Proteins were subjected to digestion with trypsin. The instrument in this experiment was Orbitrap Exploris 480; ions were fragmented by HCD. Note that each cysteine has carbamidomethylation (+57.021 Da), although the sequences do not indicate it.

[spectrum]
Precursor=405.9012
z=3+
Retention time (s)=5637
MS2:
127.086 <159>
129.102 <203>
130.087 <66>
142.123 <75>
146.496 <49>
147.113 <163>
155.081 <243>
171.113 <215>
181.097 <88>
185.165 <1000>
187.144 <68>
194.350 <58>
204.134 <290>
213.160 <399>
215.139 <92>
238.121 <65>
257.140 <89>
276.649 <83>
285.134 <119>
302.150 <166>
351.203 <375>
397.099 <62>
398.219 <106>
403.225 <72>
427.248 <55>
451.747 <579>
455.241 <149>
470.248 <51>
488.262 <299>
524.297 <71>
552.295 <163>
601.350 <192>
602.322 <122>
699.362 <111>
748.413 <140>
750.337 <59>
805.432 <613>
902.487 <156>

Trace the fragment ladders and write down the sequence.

The 3+ precursor ion, m/z 405.9012, has neutral mass 1214.682 Da.

y series | from C-terminus | start H2O + H+ (19.018):
y1 147.113: +128.095 = K
y2 204.134: +57.021 = G
y3 351.203: +147.069 = F
y4 488.262: +137.059 = H
y5 601.350: +113.088 = L/I
y6 748.413: +147.063 = F
y7 805.432: +57.019 = G
y8 902.487: +97.055 = P
Intact peptide (MH+) less the final y ion: 313.20 = a gap (residues unknown)

Partial sequence: {313.20}PGFLHFGK. Any L could be I.

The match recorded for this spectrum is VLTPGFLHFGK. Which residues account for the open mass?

313.20 = VLT (calculated 313.200)
The peptide's calculated mass is 1214.681 Da.

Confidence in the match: 0.99
Fragment matches:
m/z 127.086: int(PG-CO)
m/z 129.102: y1-H2O
m/z 130.087: y1-NH3
m/z 147.113: y1
m/z 155.081: int(PG)
m/z 185.165: a2
m/z 187.144: int(LT-CO)
m/z 204.134: y2
m/z 213.160: b2
m/z 215.139: int(LT)
m/z 257.140: int(HF-CO)
m/z 285.134: int(HF)
m/z 302.150: int(PGF)
m/z 351.203: y3
m/z 398.219: int(FLH)
m/z 403.225: y7++
m/z 451.747: y8++
m/z 455.241: int(GFLH)
m/z 470.248: y4-H2O
m/z 488.262: y4
m/z 552.295: int(PGFLH)
m/z 601.350: y5
m/z 699.362: int(PGFLHF)
m/z 748.413: y6
m/z 805.432: y7
m/z 902.487: y8